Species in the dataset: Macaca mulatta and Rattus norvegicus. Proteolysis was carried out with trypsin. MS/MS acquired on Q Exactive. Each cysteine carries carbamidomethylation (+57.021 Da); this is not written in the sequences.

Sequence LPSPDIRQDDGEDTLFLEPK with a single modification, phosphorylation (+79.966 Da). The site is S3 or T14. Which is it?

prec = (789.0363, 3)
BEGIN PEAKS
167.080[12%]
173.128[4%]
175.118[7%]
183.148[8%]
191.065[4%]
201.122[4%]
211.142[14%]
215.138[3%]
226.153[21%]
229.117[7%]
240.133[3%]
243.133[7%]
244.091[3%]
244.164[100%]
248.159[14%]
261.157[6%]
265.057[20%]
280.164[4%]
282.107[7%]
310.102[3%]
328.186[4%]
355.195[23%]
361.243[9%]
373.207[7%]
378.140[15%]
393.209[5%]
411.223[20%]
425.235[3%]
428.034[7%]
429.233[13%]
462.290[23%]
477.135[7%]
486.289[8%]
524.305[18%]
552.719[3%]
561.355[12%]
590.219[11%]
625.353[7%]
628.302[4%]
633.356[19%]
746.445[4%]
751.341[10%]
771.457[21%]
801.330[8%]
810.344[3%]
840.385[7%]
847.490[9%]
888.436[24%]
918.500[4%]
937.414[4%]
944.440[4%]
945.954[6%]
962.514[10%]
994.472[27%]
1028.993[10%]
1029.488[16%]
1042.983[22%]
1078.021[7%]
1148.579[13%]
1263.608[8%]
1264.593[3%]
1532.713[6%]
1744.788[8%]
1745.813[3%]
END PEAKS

S3 fits b3 at 378.140, y15++ at 888.436 and y17++ at 994.472; the alternative, T14, fails to. LPS(+79.97)PDIRQDDGEDTLFLEPK, modified at S3.

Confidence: 0.99
Fragment matches: [(244.164, "y2"), (994.472, "y17++"), (888.436, "y15++"), (355.195, "y3-H2O"), (226.153, "y2-H2O"), (265.057, "int PS(+79.97)"), (633.356, "y5"), (1029.488, "y18-H3PO4++ isotope"), (378.140, "b3"), (211.142, "b2"), (1148.579, "y10"), (590.219, "b5"), (1028.993, "y18-H3PO4++"), (962.514, "y8"), (751.341, "y19+++"), (847.490, "y7"), (183.148, "a2"), (801.330, "b14-H2O++"), (486.289, "y4"), (1263.608, "y11"), (477.135, "int PS(+79.97)PD"), (229.117, "int DI"), (373.207, "y3"), (243.133, "int LE"), (945.954, "y16++"), (261.157, "int LF"), (201.122, "int DI-CO"), (280.164, "b3-H3PO4"), (746.445, "y6"), (244.091, "int QD"), (215.138, "int TL")]